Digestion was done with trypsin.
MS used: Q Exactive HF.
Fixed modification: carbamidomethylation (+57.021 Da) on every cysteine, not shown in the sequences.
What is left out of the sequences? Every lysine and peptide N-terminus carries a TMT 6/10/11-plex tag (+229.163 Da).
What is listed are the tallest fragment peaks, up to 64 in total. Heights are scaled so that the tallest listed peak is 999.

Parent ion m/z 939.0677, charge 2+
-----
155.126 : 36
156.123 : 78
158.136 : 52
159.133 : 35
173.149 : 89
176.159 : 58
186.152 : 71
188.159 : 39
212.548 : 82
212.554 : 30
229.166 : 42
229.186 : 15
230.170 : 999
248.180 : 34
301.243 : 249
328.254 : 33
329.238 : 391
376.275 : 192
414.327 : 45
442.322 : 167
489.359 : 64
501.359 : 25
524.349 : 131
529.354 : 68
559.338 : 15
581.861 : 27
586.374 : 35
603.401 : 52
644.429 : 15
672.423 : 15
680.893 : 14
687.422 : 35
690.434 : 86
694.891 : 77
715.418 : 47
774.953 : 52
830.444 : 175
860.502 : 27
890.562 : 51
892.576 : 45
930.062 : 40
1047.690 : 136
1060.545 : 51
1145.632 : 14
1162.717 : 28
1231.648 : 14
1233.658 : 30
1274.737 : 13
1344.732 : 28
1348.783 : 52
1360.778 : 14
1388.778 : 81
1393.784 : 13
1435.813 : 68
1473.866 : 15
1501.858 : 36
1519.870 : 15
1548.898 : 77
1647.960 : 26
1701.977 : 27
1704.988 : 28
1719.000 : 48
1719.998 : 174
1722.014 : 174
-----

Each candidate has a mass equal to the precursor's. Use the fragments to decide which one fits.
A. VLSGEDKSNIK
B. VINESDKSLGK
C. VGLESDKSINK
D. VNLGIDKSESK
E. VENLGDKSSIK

A = VLSGEDKSNIK. A count of matched b and y ions gives 22 for A, 7 for B, 14 for C, 5 for D and 8 for E.

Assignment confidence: 0.99
Assigned peaks:
whole tag	230.17
a1	301.24
b1	329.24
y1	376.28
a2	414.33
b2	442.32
y2	489.36
a3	501.36
y5^2	524.35
b3	529.35
int(KSN)	559.34
y6^2	581.86
b4	586.37
y3	603.40
y4-H2O	672.42
a5	687.42
y4	690.43
b9^2	694.89
b5	715.42
y10^2	774.95
b6	830.44
p-H2O^2	930.06
y5	1047.69
y6	1162.72
b8	1274.74
y8	1348.78
a9	1360.78
b9	1388.78
y9	1435.81
a10	1473.87
b10	1501.86
y10	1548.90